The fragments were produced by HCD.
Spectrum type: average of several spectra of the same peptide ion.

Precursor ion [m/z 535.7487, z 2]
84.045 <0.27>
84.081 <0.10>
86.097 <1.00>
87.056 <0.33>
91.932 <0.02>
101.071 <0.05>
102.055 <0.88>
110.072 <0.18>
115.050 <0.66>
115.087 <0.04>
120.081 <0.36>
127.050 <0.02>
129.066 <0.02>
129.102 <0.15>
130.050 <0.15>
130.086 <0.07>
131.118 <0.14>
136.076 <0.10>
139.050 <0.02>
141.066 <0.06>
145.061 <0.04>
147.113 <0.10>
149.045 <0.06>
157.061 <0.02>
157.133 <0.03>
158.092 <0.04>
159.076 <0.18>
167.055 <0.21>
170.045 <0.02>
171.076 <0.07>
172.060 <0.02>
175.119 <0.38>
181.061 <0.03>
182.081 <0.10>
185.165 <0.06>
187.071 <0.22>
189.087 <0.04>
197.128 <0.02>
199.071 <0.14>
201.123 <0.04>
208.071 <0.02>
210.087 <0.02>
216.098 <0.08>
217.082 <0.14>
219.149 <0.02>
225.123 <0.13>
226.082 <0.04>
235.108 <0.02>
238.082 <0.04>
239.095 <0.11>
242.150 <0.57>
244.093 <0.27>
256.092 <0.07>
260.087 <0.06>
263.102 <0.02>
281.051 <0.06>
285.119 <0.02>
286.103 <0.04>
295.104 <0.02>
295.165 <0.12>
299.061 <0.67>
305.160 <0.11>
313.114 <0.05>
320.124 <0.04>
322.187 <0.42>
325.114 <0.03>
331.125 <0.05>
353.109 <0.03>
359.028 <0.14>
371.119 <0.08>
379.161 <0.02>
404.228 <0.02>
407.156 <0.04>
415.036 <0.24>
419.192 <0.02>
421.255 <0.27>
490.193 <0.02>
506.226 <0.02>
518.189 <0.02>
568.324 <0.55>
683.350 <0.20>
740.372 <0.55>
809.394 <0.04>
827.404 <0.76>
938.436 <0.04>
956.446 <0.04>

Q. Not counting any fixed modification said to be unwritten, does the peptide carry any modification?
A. No, there is none to report.

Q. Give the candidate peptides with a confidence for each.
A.
- GGESGDFVFR (0.99)

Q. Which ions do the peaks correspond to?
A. E-H2O immonium = 84.045, a2 = 87.056, E immonium = 102.055, b2 = 115.050, F immonium = 120.081, int(SG-H2O) = 127.050, int(SG) = 145.061, y1-NH3 = 158.092, int(GE-CO) = 159.076, y1 = 175.119, int(GE) = 187.071, int(ES-CO) = 189.087, int(ES-H2O) = 199.071, a3 = 216.098, int(ES) = 217.082, b3-H2O = 226.082, int(DF-CO) = 235.108, b3 = 244.093, int(SGD) = 260.087, int(DF) = 263.102, y2-NH3 = 305.160, b4-H2O = 313.114, int(GDF) = 320.124, y2 = 322.187, b4 = 331.125, y3-NH3 = 404.228, int(SGDF) = 407.156, int(GDFV) = 419.192, y3 = 421.255, y4 = 568.324, y5 = 683.350, y6 = 740.372, y7-H2O = 809.394, y7 = 827.404, y8-H2O = 938.436, y8 = 956.446

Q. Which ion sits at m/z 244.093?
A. You are looking at b3 at m/z 244.093, which corresponds to the first 3 residues (GGE), charge 1+.